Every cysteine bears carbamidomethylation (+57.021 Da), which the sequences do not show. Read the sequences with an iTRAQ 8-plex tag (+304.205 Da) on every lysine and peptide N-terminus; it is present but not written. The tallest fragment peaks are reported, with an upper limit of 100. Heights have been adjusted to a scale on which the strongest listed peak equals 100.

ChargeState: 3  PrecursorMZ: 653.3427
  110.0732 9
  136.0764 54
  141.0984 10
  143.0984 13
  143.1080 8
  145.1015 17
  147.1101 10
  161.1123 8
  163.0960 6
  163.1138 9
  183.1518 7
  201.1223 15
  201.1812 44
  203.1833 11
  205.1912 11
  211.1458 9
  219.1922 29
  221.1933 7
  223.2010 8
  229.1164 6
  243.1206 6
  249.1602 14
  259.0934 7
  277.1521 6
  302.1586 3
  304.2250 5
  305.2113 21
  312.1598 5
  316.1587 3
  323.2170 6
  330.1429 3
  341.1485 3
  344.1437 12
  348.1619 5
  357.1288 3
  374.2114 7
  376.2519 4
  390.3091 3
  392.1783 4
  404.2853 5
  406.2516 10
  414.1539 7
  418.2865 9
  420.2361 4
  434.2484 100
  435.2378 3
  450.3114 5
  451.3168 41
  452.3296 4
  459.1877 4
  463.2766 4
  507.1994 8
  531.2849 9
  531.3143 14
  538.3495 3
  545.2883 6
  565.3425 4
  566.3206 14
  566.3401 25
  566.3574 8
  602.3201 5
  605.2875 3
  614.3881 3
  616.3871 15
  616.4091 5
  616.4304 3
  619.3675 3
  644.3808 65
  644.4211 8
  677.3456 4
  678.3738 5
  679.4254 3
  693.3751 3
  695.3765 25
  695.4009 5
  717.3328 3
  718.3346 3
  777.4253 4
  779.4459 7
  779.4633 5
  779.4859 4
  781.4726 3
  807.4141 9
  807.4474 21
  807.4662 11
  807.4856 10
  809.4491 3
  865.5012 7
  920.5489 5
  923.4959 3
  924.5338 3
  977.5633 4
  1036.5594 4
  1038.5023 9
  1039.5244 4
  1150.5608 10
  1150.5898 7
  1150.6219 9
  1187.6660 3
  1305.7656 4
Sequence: EPLYIDDLEDK - high, 99%
Formula: C74[13C]14H140N18[15N]2O29
Monoisotopic mass: 1957.0505 Da
Mass error: -22.6 ppm
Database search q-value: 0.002
Stretches of unproven order: none
Fragment ions:
- 451.3168: y1
- 566.3401: y2
- 695.3765: y3
- 923.4959: y5
- 1038.5023: y6
- 434.2484: b1
- 531.3143: b2
- 644.3808: b3
- 807.4474: b4
- 920.5489: b5
- 1150.5898: b7
- 678.3738: y3-NH3
- 406.2516: a1
- 616.3871: a3
- 344.1437: internal IDD
- 392.1783: internal YID
- 136.0764: imm Y
- 305.2113: tag ion

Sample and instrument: Species: Arachis hypogaea. Sample details: run type: fraction series; material: shell; extract: high-pH reversed-phase peptide fraction; itraq channels: mixed treatment conditions. Protease for the digest: trypsin. MS/MS acquired on TripleTOF 5600.